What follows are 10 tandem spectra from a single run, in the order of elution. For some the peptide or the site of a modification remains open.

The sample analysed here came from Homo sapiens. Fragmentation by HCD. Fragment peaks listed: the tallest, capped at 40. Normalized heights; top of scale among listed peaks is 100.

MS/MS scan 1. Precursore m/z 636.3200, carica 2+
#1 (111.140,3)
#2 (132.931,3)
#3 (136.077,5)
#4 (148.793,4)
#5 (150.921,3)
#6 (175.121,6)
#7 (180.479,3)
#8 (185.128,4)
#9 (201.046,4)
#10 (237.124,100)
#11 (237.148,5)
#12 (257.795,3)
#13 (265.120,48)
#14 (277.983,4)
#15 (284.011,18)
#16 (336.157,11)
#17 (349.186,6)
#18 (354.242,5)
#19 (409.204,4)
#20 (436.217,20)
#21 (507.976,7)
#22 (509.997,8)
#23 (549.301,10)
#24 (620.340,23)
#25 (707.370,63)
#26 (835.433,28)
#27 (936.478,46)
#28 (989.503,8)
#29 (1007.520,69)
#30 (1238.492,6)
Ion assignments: 237.124: a2, 1007.520: y10, 707.370: y7, 265.120: b2, 936.478: y9, 835.433: y8, 620.340: y6, 436.217: y4, 336.157: b3, 549.301: y5, 989.503: y10-H2O, 349.186: y3, 175.121: y1, 136.077: Imm-Y, 185.128: int(AL)
Match: TYATQSALSSSR, 0.99

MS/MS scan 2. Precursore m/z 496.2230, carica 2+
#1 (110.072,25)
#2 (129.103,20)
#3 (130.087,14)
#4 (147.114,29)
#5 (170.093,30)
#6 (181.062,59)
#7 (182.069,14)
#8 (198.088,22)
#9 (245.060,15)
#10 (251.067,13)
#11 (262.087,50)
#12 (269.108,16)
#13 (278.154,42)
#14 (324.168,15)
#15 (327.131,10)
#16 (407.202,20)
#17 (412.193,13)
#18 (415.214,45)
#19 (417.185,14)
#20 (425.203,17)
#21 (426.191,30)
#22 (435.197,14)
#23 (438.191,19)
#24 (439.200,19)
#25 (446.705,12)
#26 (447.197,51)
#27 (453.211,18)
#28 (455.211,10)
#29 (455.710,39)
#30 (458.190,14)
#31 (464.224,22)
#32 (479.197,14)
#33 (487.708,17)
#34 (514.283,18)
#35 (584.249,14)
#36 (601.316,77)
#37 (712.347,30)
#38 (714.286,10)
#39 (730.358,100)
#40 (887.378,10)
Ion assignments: 730.358: y6, 601.316: y5, 262.087: b2, 415.214: y3, 278.154: y2, 712.347: y6-H2O, 147.114: y1, 110.072: Imm-H, 464.224: precursor-CH4SO^2, 198.088: b2-CH4SO, 129.103: y1-H2O, 407.202: y7-CH4SO^2, 439.200: y7^2, 514.283: y4, 453.211: int(ESVH), 487.708: precursor-NH3^2, 269.108: int(HM), 324.168: int(SVH), 245.060: b2-NH3, 130.087: y1-NH3, 714.286: b6, 455.211: int(SVHM), 327.131: b3-CH4SO
Match: NM(+15.99)ESVHMK, 0.99

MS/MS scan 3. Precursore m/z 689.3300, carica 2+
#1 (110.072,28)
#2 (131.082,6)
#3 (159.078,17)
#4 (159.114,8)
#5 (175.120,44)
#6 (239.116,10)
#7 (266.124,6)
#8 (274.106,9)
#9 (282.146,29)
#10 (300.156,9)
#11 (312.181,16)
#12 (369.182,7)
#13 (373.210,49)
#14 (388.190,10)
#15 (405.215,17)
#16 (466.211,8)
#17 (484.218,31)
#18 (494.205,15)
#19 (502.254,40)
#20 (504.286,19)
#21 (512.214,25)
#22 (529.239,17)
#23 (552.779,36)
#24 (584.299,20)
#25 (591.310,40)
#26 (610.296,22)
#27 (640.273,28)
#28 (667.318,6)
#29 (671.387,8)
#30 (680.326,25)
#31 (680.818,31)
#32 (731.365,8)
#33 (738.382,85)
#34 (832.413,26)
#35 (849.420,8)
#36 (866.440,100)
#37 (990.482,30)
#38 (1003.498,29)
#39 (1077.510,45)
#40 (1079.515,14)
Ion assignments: 866.440: y7, 738.382: y6, 175.120: y1, 591.310: y5, 502.254: y8^2, 552.779: y9^2, 484.218: a5, 680.818: precursor-NH3^2, 1003.498: y8, 640.273: b6, 110.072: Imm-H, 512.214: b5, 680.326: precursor-H2O^2, 610.296: y10^2, 504.286: y4, 529.239: b10-NH3^2, 159.078: b2, 405.215: y3, 494.205: b5-H2O, 239.116: int(TH), 388.190: y3-NH3, 274.106: b3, 849.420: y7-NH3, 131.082: a2, 266.124: int(HQ)
Match: SADTHQFSVTER, 0.99

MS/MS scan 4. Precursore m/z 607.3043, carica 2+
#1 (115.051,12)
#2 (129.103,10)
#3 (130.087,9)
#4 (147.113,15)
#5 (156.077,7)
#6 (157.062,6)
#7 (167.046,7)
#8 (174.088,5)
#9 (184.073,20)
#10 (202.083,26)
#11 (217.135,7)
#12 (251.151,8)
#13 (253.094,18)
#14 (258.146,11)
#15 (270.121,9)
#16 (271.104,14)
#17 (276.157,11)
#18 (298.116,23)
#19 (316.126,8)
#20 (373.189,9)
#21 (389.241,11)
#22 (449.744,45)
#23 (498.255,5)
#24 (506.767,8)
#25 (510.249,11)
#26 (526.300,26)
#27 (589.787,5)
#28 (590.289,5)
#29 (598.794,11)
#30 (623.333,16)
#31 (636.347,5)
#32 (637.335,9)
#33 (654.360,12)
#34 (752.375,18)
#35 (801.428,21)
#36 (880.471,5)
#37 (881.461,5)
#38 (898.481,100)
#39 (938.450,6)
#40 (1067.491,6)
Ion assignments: 898.481: y7, 449.744: y7^2, 202.083: b3, 526.300: y4, 298.116: b4-H2O, 801.428: y6, 184.073: b3-H2O, 752.375: int(PFQHLE), 623.333: int(PFQHL), 147.113: y1, 654.360: y5, 115.051: b2, 598.794: precursor-NH3^2, 276.157: y2, 258.146: y2-H2O, 510.249: int(PFQH), 389.241: y3, 129.103: y1-H2O, 373.189: int(PFQ), 637.335: y5-NH3, 130.087: y1-NH3, 316.126: b4, 506.767: y8^2, 251.151: int(HL), 938.450: b9, 1067.491: b10, 881.461: y7-NH3, 498.255: y8-NH3^2, 174.088: a3, 880.471: y7-H2O, 636.347: y5-H2O
Match: GGSNPFQHLEK, 0.99

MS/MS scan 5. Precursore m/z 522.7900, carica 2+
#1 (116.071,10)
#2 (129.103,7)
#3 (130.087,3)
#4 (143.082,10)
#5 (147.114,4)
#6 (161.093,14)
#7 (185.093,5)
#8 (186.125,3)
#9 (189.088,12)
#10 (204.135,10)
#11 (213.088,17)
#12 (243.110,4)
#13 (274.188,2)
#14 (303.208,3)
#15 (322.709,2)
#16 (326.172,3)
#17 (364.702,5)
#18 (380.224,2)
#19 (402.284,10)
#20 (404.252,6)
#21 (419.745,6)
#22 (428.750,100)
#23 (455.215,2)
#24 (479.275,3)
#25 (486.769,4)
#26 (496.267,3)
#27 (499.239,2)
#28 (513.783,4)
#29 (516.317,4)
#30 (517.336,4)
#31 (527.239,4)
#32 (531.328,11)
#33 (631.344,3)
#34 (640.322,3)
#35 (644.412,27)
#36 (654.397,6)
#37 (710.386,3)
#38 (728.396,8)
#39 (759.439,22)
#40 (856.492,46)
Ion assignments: 428.750: y7^2, 856.492: y7, 644.412: y5, 759.439: y6, 213.088: int(PD), 161.093: a2, 189.088: b2, 531.328: y4, 402.284: y3, 129.103: y1-H2O, 419.745: y7-H2O^2, 185.093: int(PD-CO), 513.783: precursor-H2O^2, 147.114: y1, 326.172: int(PDL), 130.087: y1-NH3, 479.275: y8^2, 710.386: int(PDLEVR), 455.215: int(PDLE), 322.709: y5^2, 380.224: y6^2
Match: STPDLEVRK, 0.99

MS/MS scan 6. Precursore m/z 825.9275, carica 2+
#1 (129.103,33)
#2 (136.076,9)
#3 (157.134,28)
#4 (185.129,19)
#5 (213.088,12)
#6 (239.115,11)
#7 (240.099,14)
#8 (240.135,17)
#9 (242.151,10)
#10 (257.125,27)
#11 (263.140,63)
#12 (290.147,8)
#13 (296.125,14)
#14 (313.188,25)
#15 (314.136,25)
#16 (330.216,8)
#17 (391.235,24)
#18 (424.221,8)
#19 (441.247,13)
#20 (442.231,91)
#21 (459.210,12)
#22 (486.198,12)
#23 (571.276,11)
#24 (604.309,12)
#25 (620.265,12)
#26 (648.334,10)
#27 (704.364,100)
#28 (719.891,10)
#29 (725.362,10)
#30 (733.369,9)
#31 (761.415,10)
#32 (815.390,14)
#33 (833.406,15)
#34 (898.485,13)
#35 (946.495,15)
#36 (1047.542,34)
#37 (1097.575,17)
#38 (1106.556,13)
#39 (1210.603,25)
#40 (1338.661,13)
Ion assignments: 704.364: y6, 442.231: int(PSEK), 263.140: y2, 1047.542: y9, 157.134: a2, 257.125: int(QQ), 314.136: int(EPS), 313.188: b3, 1210.603: y10, 391.235: y3, 185.129: b2, 833.406: y7, 946.495: y8, 815.390: y7-H2O, 296.125: int(EPS-H2O), 1338.661: y11, 441.247: b4, 604.309: b5, 242.151: int(LQ), 136.076: Imm-Y, 424.221: b4-NH3
Match: ALQQYTLEPSEKPF, 0.99

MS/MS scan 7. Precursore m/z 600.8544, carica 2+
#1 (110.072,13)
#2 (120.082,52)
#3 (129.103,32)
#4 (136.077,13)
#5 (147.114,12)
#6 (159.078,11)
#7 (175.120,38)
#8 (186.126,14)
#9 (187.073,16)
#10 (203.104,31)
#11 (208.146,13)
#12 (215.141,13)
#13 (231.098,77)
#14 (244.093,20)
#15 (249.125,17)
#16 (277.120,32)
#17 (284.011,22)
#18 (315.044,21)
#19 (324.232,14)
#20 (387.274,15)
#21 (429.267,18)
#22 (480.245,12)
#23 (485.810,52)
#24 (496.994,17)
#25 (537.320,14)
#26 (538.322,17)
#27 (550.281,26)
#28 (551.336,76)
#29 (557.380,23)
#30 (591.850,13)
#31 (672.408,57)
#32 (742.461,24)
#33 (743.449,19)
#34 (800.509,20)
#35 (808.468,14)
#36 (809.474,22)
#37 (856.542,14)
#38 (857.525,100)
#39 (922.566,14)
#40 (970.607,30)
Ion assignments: 857.525: y8, 231.098: b2, 672.408: y6, 485.810: y9^2, 175.120: y1, 203.104: a2, 970.607: y9, 557.380: y5, 800.509: y7, 429.267: y8^2, 186.126: int(GK), 591.850: precursor-H2O^2
Match: TEIGKDVIGLR, 0.99

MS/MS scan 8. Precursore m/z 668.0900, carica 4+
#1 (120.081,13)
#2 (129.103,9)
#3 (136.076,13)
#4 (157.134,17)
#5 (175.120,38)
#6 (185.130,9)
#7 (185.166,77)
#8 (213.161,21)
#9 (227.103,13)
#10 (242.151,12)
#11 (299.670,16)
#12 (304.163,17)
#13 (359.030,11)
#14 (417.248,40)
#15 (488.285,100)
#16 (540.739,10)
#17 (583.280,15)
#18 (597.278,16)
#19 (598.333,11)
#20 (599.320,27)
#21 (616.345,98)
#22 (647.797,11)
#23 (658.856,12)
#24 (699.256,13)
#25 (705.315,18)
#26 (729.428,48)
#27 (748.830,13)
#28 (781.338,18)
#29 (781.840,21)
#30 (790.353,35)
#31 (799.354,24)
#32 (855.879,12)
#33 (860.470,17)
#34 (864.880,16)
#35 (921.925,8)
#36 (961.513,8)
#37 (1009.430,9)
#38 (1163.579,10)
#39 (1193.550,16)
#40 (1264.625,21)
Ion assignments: 488.285: y4, 616.345: y5, 729.428: y6, 417.248: y3, 175.120: y1, 599.320: y5-NH3, 304.163: y2, 860.470: y7, 157.134: int(AL-CO), 299.670: y5-H2O^2, 120.081: Imm-F, 242.151: int(LQ), 598.333: y5-H2O, 185.130: int(AL)
Match: NNQVKFSELTVDMFRMLQALER, 0.90

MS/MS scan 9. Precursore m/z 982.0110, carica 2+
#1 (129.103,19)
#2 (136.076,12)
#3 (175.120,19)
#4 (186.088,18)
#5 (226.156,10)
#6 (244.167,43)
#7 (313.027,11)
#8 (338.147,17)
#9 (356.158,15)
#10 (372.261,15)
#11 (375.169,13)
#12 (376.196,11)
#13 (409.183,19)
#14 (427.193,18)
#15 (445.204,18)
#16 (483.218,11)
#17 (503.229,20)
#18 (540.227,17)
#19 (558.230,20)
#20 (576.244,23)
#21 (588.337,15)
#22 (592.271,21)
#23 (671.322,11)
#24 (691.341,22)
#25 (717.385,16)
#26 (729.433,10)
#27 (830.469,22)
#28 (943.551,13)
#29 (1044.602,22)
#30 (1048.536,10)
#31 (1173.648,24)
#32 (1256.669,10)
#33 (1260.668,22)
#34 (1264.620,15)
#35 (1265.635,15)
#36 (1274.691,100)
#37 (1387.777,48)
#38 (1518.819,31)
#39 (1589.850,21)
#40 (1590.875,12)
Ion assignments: 1274.691: y11, 1387.777: y12, 244.167: y2, 1518.819: y13, 1173.648: y10, 576.244: b7, 830.469: y7, 1044.602: y9, 1589.850: y14, 558.230: b7-H2O, 129.103: y1-H2O, 427.193: b6-H2O, 445.204: b6, 717.385: y6, 372.261: y3, 588.337: y5, 356.158: b5-H2O, 943.551: y8, 375.169: int(TAAM), 671.322: b8-H2O, 226.156: y2-H2O, 1256.669: y11-H2O
Match: GGSTAAMITETIIETDKPK, 0.99

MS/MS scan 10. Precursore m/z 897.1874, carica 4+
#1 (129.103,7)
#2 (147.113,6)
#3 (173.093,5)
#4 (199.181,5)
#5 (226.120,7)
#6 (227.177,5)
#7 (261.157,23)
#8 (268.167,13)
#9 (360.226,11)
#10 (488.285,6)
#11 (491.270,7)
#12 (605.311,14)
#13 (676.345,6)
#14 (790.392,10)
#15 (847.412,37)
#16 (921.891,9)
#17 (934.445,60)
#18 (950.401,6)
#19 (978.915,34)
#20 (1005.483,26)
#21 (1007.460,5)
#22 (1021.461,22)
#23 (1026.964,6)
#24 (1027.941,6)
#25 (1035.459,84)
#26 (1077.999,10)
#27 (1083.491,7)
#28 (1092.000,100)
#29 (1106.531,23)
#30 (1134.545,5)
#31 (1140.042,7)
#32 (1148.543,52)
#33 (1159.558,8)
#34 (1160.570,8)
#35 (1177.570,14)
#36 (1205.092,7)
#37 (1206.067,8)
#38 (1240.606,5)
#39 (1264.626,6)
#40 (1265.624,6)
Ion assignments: 1092.000: b19^2, 1035.459: b18^2, 934.445: y9, 1148.543: b20^2, 847.412: y8, 978.915: b17^2, 1005.483: y10, 261.157: y2, 1106.531: y11, 1177.570: y12, 605.311: y5, 360.226: y3, 790.392: y7, 921.891: b15^2, 1160.570: y12-H2O+i, 1159.558: y12-H2O, 1205.092: b21^2, 129.103: y1-H2O, 1083.491: b19-NH3^2, 1140.042: b20-NH3^2, 491.270: y4, 1026.964: b18-NH3^2, 147.113: y1, 676.345: y6, 950.401: b16^2, 173.093: int(AT), 227.177: int(LL), 1240.606: b22^2, 199.181: int(LL-CO)
Match: (+43.01)-QFGLAQ(+0.98)EC(+57.02)LHHAQDYGGLLLLATASGNANMVNK, 0.35 or (+43.01)-Q(+0.98)FGLAQEC(+57.02)LHHAQDYGGLLLLATASGNANMVNK, 0.30 or (+43.01)-QFGLAQEC(+57.02)LHHAQ(+0.98)DYGGLLLLATASGNANMVNK, 0.30
Localization is not certain.